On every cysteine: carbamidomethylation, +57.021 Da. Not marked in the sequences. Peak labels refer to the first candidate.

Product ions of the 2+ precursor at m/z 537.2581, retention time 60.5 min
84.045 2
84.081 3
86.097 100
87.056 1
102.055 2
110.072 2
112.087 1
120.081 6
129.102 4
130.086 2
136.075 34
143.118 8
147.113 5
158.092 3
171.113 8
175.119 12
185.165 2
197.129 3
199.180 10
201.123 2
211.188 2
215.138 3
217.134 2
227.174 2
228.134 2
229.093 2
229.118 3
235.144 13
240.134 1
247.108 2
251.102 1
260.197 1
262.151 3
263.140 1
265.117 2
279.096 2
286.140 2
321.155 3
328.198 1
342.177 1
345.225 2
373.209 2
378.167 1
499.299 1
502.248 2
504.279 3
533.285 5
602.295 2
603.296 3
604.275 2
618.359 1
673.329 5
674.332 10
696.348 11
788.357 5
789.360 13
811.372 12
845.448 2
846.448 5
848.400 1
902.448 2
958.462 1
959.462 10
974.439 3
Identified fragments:
175.12 y1 +R
345.23 y3 +GL
533.29 y5 +GM
696.35 y6 +Y
811.37 y7 +D
974.44 y8 +Y
263.14 b2 +VY
378.17 b3 +D
158.09 y1-NH3
328.20 y3-NH3
235.14 a2
251.10 int(YD-CO)
279.10 int(YD)
86.10 immonium L/I
112.09 immonium R-NH3
136.08 immonium Y
First choice: VYDYGMGLR
Probability correct: 0.99
Formula: C48H72N12O14S
Monoisotopic mass: 1072.5012 Da
Precursor error: +0.4 ppm
Share of listed intensity explained: 56%
Backbone bonds with an ion: 6 of 8
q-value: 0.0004
Measured neutral mass: 1072.502 Da
Probable second peptide in the scan: IGIDATYYR/2 at m/z 536.28, with b2 171.11, y4 602.30, y5 673.33, y6 788.36, y8 958.46

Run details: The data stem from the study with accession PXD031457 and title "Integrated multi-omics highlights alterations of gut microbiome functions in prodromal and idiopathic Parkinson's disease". Sample conditions: organism: human gut metagenome; material: feces. Digest: trypsin. Spectra from Q Exactive HF.